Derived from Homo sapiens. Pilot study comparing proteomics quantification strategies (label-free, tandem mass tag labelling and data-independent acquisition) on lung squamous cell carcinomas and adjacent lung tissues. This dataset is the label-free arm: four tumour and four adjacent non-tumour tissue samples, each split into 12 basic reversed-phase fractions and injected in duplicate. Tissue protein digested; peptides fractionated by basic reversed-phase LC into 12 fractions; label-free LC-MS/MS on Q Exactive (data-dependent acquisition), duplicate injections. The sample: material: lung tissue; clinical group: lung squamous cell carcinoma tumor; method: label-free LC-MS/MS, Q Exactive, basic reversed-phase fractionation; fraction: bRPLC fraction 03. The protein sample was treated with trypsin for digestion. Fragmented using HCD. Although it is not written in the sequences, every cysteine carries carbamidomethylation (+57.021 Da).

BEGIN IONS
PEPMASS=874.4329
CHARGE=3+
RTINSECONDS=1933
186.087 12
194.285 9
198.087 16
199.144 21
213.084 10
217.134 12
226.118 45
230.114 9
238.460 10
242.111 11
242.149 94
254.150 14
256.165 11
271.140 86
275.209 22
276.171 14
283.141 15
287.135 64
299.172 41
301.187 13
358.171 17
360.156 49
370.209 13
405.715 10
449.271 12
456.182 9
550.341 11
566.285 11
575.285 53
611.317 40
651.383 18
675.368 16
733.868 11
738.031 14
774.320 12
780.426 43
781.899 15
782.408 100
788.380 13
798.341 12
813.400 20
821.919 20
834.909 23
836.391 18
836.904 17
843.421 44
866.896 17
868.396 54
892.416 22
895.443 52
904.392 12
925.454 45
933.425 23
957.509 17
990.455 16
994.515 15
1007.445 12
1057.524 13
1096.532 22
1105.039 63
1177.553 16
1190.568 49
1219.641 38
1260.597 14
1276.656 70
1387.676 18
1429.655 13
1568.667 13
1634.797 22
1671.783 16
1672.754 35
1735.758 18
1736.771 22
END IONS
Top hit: (+43.01)-VVGNPFDSKTEQGPQVDETQFKK, firm
Calculated monoisotopic mass: 2620.2769 Da; Error: -0.0 ppm; Intensity explained: 44%; Cleavages seen: 13 of 22; Source protein: Aldehyde dehydrogenase, mitochondrial (ALDH2, P05091); Species: Homo sapiens; Precursor neutral mass: 2620.277 Da
Assigned peaks: [(242.149, "b2"), (271.140, "internal-VGN"), (275.209, "y2"), (283.141, "internal-QGP"), (299.172, "b3"), (360.156, "internal-PFD"), (550.341, "y4"), (575.285, "internal-PFDSK"), (651.383, "y5"), (780.426, "y6"), (895.443, "y7"), (925.454, "y16 2+"), (994.515, "y8"), (1096.532, "y19-NH3 2+"), (1105.039, "y19 2+"), (1190.568, "y21 2+"), (1219.641, "y10"), (1276.656, "y11"), (1387.676, "y12-NH3"), (1634.797, "y14")]